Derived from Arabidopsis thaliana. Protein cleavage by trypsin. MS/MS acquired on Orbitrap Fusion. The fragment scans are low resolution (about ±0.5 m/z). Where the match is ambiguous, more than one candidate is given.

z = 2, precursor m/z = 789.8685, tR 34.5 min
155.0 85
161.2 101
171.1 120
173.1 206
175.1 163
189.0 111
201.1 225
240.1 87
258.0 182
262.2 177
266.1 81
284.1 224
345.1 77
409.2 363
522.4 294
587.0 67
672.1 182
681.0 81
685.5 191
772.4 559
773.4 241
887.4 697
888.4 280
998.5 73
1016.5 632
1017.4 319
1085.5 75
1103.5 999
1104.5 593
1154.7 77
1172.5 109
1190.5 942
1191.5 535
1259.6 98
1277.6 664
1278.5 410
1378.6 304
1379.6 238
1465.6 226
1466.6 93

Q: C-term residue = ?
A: R (arginine).

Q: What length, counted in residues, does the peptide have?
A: Residue count: 14.

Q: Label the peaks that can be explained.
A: 173.1: a_2, 175.1: y_1, 201.1: b_2, 262.2: y_2, 284.1: b_3-H2O, 409.2: y_3, 522.4: y_4, 587.0: y_10-H2O++, 681.0: y_12-H2O++, 685.5: y_5, 772.4: y_6, 773.4: y_6 M+1, 887.4: y_7, 888.4: y_7 M+1, 998.5: y_8-H2O, 1016.5: y_8, 1017.4: y_8 M+1, 1085.5: y_9-H2O, 1103.5: y_9, 1104.5: y_9 M+1, 1172.5: y_10-H2O, 1190.5: y_10, 1191.5: y_10 M+1, 1259.6: y_11-H2O, 1277.6: y_11, 1278.5: y_11 M+1, 1378.6: y_12, 1379.6: y_12 M+1, 1465.6: y_13, 1466.6: y_13 M+1

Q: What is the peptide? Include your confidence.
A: LSTSSSEDSYLFSR
Confidence: very high, 99%